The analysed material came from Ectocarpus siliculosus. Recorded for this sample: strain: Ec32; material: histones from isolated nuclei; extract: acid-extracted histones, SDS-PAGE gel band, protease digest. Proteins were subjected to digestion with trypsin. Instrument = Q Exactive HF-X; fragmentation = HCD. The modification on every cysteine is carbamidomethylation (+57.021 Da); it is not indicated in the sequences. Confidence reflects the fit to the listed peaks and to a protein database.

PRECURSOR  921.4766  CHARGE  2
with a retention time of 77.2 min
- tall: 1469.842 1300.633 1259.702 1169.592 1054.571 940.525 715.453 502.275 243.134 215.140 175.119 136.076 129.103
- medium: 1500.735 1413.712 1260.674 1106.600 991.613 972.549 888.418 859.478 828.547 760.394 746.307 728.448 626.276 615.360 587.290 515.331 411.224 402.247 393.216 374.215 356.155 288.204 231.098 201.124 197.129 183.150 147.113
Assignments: 175.119: y1 +R; 374.215: y3 +AQ; 502.275: y4 +Q; 615.360: y5 +I; 728.448: y6 +L; 940.525: y8 +PD; 1054.571: y9 +N; 1169.592: y10 +D; 1300.633: y11 +M; 1413.712: y12 +L; 243.134: b2 +EL; 411.224: b4-H2O; 215.140: a2; 201.124: internal SL
Rank 1: ELVSLMDNPDLIQAQR
Confidence: secure
Modifications: none; Chemical formula: C78H132N22O27S; Intensity explained: 48%; Precursor neutral mass: 1840.939 Da